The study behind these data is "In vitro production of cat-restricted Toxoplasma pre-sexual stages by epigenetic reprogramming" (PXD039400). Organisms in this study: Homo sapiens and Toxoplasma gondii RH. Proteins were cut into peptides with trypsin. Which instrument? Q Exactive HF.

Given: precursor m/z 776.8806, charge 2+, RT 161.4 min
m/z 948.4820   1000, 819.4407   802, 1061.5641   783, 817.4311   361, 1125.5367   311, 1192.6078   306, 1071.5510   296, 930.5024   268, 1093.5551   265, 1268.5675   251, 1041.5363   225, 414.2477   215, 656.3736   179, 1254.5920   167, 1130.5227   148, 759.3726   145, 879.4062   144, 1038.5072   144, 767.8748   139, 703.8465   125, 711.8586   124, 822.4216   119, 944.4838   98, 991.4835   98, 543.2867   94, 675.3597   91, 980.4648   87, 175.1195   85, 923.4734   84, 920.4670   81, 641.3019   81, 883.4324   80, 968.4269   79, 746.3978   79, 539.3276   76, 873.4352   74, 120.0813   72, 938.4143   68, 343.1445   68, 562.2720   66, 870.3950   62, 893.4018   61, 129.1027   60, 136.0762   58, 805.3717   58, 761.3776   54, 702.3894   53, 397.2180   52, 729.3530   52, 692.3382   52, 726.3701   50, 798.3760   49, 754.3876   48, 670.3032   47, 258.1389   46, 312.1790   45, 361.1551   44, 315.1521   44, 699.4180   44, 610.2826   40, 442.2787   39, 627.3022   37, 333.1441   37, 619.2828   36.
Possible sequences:
#1 LSC(cam)MLEYIEPAAR, secure, 99%
Modifications: carbamidomethylation on C3; Precursor neutral mass: 1551.747 Da
Identified fragments:
* 175.1195 = y(1)
* 414.2477 = y(4)
* 543.2867 = y(5)
* 656.3736 = y(6)
* 819.4407 = y(7)
* 948.4820 = y(8)
* 1061.5641 = y(9)
* 1192.6078 = y(10)
* 361.1551 = b(3)
* 397.2180 = y(4)-NH3
* 343.1445 = b(3)-H2O
* 767.8748 = p-H2O^2
* 136.0762 = immonium Y